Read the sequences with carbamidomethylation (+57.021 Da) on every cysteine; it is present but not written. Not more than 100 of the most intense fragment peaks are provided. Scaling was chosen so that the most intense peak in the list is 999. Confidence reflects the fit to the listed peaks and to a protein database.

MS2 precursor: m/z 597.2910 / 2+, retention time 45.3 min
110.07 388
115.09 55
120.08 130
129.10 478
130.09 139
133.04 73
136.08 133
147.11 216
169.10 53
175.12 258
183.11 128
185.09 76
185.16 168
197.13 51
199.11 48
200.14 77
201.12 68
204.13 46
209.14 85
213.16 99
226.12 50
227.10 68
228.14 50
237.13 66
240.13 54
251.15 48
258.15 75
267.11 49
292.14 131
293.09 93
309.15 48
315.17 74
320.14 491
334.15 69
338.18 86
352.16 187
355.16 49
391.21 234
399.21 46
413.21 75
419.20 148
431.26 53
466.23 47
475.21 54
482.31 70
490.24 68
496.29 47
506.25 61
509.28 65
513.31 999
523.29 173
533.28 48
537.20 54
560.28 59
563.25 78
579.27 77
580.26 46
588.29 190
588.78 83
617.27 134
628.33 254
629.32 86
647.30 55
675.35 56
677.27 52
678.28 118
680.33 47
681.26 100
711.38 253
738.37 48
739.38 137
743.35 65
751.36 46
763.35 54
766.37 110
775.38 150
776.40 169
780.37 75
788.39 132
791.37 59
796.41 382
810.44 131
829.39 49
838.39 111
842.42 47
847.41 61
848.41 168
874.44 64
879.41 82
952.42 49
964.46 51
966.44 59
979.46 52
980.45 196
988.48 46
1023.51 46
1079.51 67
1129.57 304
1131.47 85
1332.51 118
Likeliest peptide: [-17.0265]-QAHVM[+15.9949]DPQLR, secure
Elemental formula: C50H80N16O16S
Monoisotopic mass: 1192.5659 Da
Precursor error: +1.3 ppm
Bond coverage: 6 of 9
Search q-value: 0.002
Precursor neutral mass: 1192.567 Da
Explained peaks: 513.31 [y(4)] | 320.14 [b(3)] | 110.07 [Imm-H] | 175.12 [y(1)] | 628.33 [y(5)] | 711.38 [y(6)-CH4SO] | 391.21 [a(4)] | 588.29 [prec-H2O(2+)] | 775.38 [y(6)] | 419.20 [b(4)] | 617.27 [b(6)-CH4SO] | 810.44 [y(7)-CH4SO] | 292.14 [a(3)] | 681.26 [b(6)] | 588.78 [prec-NH3(2+)] | 874.44 [y(7)] | 506.25 [y(8)(2+)] | 496.29 [y(4)-NH3]

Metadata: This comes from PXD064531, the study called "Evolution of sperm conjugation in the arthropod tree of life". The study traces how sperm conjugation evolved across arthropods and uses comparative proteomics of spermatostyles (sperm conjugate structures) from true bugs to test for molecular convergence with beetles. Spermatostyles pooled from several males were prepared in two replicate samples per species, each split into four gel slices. Experimental condition: organism: Cuerna striata; material: spermatostyles (pooled from several males); extract: SDS-PAGE gel slice, in-gel tryptic digest; fraction: gel slice 2. The protein sample was treated with trypsin for digestion. Measured on Orbitrap Fusion Lumos.